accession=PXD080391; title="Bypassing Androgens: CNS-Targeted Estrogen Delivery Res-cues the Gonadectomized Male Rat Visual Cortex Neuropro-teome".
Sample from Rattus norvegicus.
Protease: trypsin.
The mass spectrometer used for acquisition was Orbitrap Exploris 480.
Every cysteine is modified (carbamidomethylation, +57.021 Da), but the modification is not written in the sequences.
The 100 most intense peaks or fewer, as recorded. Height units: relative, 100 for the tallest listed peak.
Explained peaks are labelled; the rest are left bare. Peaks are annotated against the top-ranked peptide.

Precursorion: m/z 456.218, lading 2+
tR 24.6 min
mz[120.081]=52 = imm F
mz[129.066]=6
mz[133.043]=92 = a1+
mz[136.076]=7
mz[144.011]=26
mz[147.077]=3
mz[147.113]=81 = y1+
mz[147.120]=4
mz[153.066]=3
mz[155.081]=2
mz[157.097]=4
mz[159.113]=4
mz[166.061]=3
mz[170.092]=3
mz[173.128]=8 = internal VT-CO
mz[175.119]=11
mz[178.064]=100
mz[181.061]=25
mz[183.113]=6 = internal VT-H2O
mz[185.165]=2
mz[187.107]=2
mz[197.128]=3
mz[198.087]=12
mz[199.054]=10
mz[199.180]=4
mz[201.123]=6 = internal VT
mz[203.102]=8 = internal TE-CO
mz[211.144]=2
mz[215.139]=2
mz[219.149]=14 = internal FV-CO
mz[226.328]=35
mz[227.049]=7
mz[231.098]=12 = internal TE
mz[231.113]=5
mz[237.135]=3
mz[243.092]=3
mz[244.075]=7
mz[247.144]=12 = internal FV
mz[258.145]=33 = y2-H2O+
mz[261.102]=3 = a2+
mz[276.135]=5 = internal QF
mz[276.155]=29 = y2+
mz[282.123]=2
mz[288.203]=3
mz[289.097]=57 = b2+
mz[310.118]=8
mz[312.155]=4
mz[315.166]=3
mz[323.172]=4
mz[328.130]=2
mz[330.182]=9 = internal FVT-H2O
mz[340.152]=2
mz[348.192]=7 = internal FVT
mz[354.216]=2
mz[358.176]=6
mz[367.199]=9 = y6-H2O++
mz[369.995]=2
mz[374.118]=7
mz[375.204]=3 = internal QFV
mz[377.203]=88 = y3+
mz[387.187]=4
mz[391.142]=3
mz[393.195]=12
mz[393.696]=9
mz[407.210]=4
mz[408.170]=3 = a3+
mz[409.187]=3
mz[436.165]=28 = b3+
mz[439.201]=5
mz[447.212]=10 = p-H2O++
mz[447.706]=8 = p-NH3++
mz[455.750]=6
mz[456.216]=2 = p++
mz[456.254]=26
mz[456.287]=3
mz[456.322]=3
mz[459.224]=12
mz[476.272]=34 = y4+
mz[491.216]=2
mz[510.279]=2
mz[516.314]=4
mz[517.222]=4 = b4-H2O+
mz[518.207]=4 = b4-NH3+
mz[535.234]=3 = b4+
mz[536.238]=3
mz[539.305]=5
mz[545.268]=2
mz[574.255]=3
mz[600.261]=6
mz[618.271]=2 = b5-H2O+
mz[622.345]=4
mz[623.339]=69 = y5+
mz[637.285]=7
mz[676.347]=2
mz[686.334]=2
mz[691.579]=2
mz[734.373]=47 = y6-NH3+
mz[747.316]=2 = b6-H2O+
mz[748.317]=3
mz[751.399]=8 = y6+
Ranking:
1. CQFVTEK [0.99]
Mods: only the fixed ones; Chemical formula: C39H62N10O13S; Explained intensity: 61%; Cleavages seen: 6 of 6; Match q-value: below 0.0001; Source protein: Fructose-bisphosphate aldolase C (Aldoc, P09117); Taxon: Rattus norvegicus; Observed mass: 910.421 Da